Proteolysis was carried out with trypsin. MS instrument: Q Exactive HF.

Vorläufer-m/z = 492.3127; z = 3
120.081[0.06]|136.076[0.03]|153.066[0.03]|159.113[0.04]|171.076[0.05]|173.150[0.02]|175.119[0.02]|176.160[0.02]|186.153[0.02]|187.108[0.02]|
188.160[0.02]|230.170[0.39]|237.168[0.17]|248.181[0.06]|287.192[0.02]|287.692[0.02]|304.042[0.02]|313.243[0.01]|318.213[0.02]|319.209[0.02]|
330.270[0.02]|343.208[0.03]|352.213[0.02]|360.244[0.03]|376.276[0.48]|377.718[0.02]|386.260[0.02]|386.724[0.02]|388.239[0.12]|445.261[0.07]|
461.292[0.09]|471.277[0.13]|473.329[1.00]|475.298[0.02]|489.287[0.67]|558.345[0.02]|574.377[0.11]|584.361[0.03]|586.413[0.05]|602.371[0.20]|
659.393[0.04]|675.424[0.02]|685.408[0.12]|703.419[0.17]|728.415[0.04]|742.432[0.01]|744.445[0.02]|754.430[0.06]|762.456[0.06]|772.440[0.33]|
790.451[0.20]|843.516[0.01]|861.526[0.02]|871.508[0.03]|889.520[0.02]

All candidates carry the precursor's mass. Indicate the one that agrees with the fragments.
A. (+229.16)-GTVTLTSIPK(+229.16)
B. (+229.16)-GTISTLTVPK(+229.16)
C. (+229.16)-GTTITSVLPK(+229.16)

Selected: C, (+229.16)-GTTITSVLPK(+229.16). Ion types: b and y; matched: 7 for A, 5 for B and 11 for C.

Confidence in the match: 99%
Fragment annotation:
mz,ion
159.113,internal-SV-CO
187.108,internal-SV
230.170,cleaved tag
237.168,y2^2
287.192,b1
360.244,a2
376.276,y1
388.239,b2
461.292,a3
471.277,b3-H2O
473.329,y2
489.287,b3
574.377,a4
584.361,b4-H2O
586.413,y3
602.371,b4
675.424,a5
685.408,b5-H2O
703.419,b5
762.456,a6
772.440,b6-H2O
790.451,b6
861.526,a7
871.508,b7-H2O
889.520,b7